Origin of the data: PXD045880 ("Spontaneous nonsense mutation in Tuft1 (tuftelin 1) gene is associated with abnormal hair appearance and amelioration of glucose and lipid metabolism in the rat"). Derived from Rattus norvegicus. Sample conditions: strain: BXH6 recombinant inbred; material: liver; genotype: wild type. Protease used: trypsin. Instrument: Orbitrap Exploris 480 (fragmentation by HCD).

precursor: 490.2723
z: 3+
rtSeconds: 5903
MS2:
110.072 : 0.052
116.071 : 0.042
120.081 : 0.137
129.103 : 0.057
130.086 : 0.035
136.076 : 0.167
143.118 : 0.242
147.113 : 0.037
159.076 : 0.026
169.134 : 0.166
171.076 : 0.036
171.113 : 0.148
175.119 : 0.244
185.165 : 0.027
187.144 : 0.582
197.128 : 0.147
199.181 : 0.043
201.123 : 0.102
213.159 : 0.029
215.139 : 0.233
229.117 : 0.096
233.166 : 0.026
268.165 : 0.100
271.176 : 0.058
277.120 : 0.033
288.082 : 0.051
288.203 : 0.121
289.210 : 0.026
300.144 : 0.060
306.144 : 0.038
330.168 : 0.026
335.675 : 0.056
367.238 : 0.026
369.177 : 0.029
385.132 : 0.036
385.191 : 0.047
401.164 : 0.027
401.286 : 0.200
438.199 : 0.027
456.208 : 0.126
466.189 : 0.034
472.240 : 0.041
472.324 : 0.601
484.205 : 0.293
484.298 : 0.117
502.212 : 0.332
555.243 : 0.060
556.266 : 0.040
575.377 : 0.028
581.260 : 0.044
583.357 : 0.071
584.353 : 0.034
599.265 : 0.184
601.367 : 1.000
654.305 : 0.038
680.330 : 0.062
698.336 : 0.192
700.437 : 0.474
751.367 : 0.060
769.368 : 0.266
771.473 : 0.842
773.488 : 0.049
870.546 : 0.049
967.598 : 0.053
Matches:
- TLDGDPVAVEALLR | 99%
Mods: none; Molecular formula: C64H109N17O22; Error: +1.2 ppm; Matched intensity: 81%; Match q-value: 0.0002; Neutral mass: 1467.795 Da
Fragment assignments: y5 at 601.367 | y7 at 771.473 | y4 at 472.324 | a2 at 187.144 | y6 at 700.437 | b5 at 502.212 | b5-H2O at 484.205 | b8 at 769.368 | y1 at 175.119 | int. VA-CO at 143.118 | b2 at 215.139 | y3 at 401.286 | b7 at 698.336 | b6 at 599.265 | int. VA at 171.113 | b2-H2O at 197.128 | y2 at 288.203 | y9^2+ at 484.298 | int. LD-CO at 201.123 | int. PVA at 268.165 | int. LD at 229.117 | y5-H2O at 583.357 | b7-H2O at 680.330 | b8-H2O at 751.367 | y2-NH3 at 271.176 | y9 at 967.598 | int. DGD at 288.082 | y8 at 870.546 | b6-H2O at 581.260 | int. DGDP at 385.132 | b4-H2O at 369.177 | int. LDGD at 401.164 | b3 at 330.168